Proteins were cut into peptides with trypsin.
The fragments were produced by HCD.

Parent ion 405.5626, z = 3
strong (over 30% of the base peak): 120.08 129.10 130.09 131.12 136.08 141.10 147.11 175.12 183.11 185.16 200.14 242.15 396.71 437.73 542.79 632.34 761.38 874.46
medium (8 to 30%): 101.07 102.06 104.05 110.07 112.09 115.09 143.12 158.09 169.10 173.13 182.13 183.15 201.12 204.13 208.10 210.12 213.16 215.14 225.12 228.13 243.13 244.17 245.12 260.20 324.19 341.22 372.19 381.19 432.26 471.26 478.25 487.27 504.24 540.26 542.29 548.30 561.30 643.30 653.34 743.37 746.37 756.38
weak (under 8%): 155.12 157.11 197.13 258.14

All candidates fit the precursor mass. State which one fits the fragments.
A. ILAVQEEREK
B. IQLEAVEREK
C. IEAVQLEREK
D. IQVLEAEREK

IQVLEAEREK, listed as D.

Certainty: 0.99
Peak labels: y_6 761.38, y_1-H2O 129.10, y_5 632.34, y_7 874.46, int. VL-CO 185.16, y_1 147.11, y_1-NH3 130.09, int. QV-CO 200.14, y_9-NH3²⁺ 542.79, y_7²⁺ 437.73, b_2 242.15, y_9-H2O²⁺ 542.29, y_4 561.30, int. VL 213.16, imm E 102.06, y_6-H2O 743.37, int. LE-CO 215.14, int. LE 243.13, b_2-NH3 225.12, y_6-H2O²⁺ 372.19, int. QV 228.13, b_3 341.22, imm Q 101.07, y_6²⁺ 381.19, imm R-NH3 112.09, y_3 432.26, y_8²⁺ 487.27, b_3-NH3 324.19, y_2-H2O 258.14